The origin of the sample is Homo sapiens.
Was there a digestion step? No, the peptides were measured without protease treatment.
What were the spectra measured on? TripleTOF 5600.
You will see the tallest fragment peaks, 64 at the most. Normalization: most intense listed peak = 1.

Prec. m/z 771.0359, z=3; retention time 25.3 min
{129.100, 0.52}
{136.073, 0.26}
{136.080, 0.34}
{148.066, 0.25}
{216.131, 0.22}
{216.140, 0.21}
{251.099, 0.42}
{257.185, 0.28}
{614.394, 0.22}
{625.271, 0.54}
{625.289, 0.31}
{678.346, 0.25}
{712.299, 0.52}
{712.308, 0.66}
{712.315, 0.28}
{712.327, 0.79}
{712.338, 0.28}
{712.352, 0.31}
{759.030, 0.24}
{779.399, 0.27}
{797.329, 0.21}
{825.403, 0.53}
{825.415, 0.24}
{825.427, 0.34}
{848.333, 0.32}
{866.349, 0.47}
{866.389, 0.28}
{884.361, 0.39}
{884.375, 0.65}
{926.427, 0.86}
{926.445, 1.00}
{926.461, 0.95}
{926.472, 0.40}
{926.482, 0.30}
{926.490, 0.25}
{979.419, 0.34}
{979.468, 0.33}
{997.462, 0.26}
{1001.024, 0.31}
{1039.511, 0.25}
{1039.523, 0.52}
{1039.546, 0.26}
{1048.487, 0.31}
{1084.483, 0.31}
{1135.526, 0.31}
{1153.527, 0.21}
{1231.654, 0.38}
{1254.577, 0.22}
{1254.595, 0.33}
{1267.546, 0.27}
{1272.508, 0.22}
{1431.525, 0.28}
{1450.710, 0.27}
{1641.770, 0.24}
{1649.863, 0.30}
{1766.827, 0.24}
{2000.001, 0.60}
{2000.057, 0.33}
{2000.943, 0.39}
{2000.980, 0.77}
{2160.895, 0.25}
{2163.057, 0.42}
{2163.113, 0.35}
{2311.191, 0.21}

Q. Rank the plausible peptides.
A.
#1 DSKDSTYSLSSTLTLSKADYE, probability 99%

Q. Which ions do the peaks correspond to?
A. y1 = 148.07, y5 = 625.29, y6 = 712.32, y7 = 825.40, y8 = 926.45, y9 = 1039.52, b7 = 797.33, b8 = 884.36, b9 = 997.46, b10 = 1084.48, b19 = 2000.98, b19 2+ = 1001.02, b8-H2O = 866.35, b9-H2O = 979.42, b11-H2O = 1153.53, b12-H2O = 1254.58, imm(Y) = 136.07

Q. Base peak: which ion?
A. The ion y8 gives the peak at m/z 926.445; it corresponds to the last 8 residues (TLSKADYE), charge 1+.

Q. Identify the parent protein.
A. Immunoglobulin kappa constant (IGKC, P01834), residues 60 to 80; it is shared, with other genes numbering 1.